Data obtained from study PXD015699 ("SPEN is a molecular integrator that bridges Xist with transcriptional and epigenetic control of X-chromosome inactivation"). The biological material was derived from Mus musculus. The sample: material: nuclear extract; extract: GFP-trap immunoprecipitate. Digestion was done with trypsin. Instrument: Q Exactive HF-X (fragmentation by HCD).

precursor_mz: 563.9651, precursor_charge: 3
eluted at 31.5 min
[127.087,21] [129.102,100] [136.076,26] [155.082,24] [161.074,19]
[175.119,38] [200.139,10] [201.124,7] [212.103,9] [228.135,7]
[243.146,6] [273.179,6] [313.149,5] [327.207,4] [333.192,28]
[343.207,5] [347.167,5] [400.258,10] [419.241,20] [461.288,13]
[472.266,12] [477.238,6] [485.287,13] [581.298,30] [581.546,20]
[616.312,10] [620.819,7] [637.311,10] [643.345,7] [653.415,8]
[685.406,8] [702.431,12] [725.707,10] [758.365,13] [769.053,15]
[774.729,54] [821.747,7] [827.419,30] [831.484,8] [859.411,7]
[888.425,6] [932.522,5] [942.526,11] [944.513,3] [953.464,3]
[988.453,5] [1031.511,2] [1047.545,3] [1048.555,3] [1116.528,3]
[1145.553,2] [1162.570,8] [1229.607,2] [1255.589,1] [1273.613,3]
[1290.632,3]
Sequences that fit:
1. KATVQDDTEQLKWK 99%
Modifications: none
Molecular formula: C74H120N20O25
Monoisotopic mass: 1688.8733 Da
Precursor error: +0.1 ppm
Matched intensity: 38%
Cleavages seen: 10 of 13
Protein: Activity-dependent neuroprotector homeobox protein (Adnp, Q9Z103)
Location: 1022-1035
Taxon: Mus musculus
Precursor neutral mass: 1688.873 Da
Ion assignments:
y2	333.192
y3	461.288
y5	702.431
y6	831.484
y7	932.522
y8	1047.545
y9	1162.570
y10	1290.632
b2	200.139
b4	400.258
b6	643.345
b7	758.365
b8	859.411
b9	988.453
b10	1116.528
b11	1229.607
y1-H2O	129.102
y5-NH3	685.406
y5-NH3 2+	343.207
y9-NH3	1145.553
y10-NH3	1273.613
y10-NH3 2+	637.311
y8 iso1	1048.555